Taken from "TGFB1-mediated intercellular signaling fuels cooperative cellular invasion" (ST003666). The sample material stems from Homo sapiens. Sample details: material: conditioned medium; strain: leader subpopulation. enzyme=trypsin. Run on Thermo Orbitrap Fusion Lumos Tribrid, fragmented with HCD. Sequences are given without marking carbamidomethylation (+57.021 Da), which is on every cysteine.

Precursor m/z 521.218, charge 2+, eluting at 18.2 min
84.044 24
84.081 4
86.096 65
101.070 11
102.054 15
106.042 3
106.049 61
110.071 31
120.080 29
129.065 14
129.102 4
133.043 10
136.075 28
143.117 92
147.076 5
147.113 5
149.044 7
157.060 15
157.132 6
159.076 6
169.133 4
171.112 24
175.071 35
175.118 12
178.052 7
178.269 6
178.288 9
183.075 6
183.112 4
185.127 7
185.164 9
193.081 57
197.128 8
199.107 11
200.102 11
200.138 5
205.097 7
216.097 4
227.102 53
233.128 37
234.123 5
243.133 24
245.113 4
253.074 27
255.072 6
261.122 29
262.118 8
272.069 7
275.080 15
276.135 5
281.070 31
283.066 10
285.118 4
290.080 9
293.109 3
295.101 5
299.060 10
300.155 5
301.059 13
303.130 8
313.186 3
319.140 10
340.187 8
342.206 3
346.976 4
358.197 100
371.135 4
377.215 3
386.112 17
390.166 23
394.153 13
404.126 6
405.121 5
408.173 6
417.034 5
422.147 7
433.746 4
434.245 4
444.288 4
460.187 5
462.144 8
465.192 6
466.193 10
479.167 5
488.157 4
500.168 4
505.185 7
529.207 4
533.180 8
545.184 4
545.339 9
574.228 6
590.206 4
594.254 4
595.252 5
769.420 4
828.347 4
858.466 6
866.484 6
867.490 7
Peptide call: GLECNFGASS
Certainty: 0.99
Mods: only the fixed ones
Formula: C42H64N12O17S
Explained intensity: 35%
Cleavages seen: 6 of 9
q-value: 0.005
From protein: CCN family member 1 (CCN1, O00622)
Position in protein: 75-84
Protein's organism: Homo sapiens
Measured neutral mass: 1040.421 Da
Specificity: one end was not made by the enzyme
Stretches of unproven order: G1-L2, F6-A8
Peak identities: Imm-E-H2O (84.044) | Imm-L/I (86.096) | Imm-E (102.054) | y1 (106.049) | Imm-F (120.080) | Imm-C(cam) (133.043) | a2 (143.117) | b2 (171.112) | y2-H2O (175.071) | y2 (193.081) | int(GAS) (216.097) | int(FGA) (276.135) | b3 (300.155) | y4-H2O (303.130) | int(NFG) (319.140) | int(CNF) (422.147) | b4 (460.187) | int(CNFG) (479.167) | b5 (574.228)